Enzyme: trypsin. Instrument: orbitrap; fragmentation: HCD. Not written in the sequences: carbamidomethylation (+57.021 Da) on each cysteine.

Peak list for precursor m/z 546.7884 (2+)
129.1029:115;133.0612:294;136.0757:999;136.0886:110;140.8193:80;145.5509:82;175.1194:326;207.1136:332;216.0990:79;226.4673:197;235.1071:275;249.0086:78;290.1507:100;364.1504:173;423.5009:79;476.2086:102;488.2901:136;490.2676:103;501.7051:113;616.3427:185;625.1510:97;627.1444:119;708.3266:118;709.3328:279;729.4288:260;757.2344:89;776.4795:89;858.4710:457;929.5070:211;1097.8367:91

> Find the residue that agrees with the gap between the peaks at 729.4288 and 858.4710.
Subtraction gives 129.0422, which matches the residue mass of glutamate (E) (129.0426).

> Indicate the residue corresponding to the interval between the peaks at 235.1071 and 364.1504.
The gap comes to 129.0433. The residue that fits is glutamate (E), residue mass 129.0426.

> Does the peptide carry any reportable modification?
The answer is no.

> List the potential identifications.
YAELQLAER, confident

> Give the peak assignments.
136.0757 -> Imm-Y; 175.1194 -> y1+; 207.1136 -> a2+; 235.1071 -> b2+; 364.1504 -> b3+; 616.3427 -> y5+; 729.4288 -> y6+; 858.4710 -> y7+; 929.5070 -> y8+

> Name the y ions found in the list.
y1, y5, y6, y7 and y8.

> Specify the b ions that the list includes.
b2 and b3.

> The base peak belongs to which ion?
The peak at m/z 136.0757 is assigned to Imm-Y, which represents the immonium ion of tyrosine.

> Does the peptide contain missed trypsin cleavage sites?
There are none.